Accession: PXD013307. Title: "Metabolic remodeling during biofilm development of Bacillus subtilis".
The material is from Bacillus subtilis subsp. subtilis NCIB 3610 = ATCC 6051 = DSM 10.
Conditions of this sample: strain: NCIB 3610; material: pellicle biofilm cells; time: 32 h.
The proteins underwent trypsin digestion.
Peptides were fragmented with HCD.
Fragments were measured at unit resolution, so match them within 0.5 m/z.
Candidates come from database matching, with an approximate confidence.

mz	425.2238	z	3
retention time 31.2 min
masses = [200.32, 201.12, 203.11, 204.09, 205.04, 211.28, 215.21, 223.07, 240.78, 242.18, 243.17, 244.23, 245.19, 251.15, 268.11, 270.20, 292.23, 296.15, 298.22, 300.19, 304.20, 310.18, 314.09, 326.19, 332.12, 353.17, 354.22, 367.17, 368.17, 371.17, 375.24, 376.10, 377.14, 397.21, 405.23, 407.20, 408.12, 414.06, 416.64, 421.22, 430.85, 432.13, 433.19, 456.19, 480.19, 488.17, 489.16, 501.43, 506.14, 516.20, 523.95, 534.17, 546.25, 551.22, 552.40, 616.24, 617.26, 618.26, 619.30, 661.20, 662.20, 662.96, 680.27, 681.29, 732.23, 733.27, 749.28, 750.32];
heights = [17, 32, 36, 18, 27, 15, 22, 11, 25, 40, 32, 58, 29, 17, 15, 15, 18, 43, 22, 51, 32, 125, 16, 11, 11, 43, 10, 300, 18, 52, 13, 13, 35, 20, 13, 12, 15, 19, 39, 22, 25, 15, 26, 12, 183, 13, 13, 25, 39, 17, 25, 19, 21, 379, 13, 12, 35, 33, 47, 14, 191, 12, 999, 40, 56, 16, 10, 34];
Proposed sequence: NIWKADLEER [high, 90%]
Mods: none
Chemical formula: C56H88N16O18
Protein's organism: Bacillus subtilis
Order not fixed by the main ion series: N1-I2, A5-D6, E9-R10
Identified fragments: 304.20: y2, 367.17: y6++, 421.22: b7++, 430.85: y7++, 433.19: y3, 523.95: y8++, 546.25: y4, 732.23: y6, 733.27: y6 isotope